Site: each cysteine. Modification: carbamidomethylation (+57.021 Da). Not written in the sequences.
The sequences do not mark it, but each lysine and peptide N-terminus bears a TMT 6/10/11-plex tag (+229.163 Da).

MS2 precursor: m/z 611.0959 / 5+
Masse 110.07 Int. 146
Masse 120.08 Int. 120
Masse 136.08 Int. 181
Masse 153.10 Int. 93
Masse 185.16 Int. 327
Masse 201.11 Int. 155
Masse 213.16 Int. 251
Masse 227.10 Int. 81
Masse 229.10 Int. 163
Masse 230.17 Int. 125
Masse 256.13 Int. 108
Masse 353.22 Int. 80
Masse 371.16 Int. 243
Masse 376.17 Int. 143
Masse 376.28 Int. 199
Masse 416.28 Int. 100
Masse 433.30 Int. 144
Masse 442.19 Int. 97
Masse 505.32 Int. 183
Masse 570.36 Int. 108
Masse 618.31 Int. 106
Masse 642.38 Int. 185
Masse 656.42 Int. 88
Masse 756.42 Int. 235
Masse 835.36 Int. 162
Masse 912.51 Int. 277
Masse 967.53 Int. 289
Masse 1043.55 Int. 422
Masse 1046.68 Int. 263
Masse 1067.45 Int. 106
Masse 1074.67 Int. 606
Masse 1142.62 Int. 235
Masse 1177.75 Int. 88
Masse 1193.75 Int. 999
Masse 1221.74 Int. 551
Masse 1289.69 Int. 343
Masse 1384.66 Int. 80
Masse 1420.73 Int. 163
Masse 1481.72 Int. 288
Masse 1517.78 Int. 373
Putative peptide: DLCGCYSVSSVLPGCAEPWNHGK 90%
Formula: C126[13C]8H205N33[15N]2O40S3; Intensity explained: 22%; Bond coverage: 8 of 22; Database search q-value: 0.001; Residues whose order the peaks leave open: D1-C3, G4-C5, Y6-L12, G14-E17, P18-N20
Peaks accounted for: imm(H) (110.07), imm(Y) (136.08), whole tag (230.17), y1 (376.28), y2 (433.30), y3 (570.36), b3 (618.31), b5 (835.36), y6 (967.53), b7-H2O (1067.45), y10 (1384.66), y11 (1481.72)

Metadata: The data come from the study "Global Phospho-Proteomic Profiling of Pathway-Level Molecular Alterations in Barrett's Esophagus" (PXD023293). Derived from Homo sapiens. Peptides were generated by digestion with trypsin. Acquired on Q Exactive HF-X. The peak lists were processed by MaxQuant, which moves fragments of known charge to their 1+ m/z.